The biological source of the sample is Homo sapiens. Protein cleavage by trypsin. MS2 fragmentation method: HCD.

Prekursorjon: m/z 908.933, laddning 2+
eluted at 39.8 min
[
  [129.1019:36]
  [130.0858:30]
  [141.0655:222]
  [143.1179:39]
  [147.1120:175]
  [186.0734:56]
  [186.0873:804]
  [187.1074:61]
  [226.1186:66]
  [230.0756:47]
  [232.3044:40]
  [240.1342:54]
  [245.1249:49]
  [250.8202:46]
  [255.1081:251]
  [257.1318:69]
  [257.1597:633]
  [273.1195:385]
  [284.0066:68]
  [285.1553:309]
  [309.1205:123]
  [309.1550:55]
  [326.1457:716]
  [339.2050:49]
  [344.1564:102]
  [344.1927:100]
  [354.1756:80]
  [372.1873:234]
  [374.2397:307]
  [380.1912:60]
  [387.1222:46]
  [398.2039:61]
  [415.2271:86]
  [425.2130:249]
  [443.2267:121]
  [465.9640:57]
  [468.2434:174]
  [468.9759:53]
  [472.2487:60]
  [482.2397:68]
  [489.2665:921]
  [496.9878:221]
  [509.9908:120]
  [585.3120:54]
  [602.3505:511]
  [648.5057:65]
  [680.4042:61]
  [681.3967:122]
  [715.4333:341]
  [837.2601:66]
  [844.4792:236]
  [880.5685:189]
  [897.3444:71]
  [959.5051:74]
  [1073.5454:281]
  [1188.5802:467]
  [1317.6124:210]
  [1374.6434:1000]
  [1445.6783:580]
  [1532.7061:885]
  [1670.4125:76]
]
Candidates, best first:
1. GGAVSAGEDNDELIDNLK (confident)
Mods: none
Calculated mass: 1815.8487 Da
Cleavages seen: 14 of 17
Source protein: Protein-L-isoaspartate O-methyltransferase domain-containing protein 2 (PCMTD2, Q9NV79)
Protein positions: 2-19
Protein's organism: Homo sapiens
Neutral mass: 1815.851 Da
Order not shown by the fragments: G1-A3, N16-L17
Annotated peaks: 1374.64 y12; 489.27 y4; 1532.71 y14; 186.09 b3; 257.16 a4; 1445.68 y13; 602.35 y5; 1188.58 y10; 715.43 y6; 285.16 b4; 374.24 y3; 1073.55 y9; 425.21 b6-H2O; 844.48 y7; 372.19 b5; 1317.61 y11; 147.11 y1; 443.23 b6; 344.19 a5; 415.23 a6; 354.18 b5-H2O; 959.51 y8; 482.24 b7-H2O; 187.11 internal-VS; 230.08 internal-DN; 129.10 y1-H2O; 130.09 y1-NH3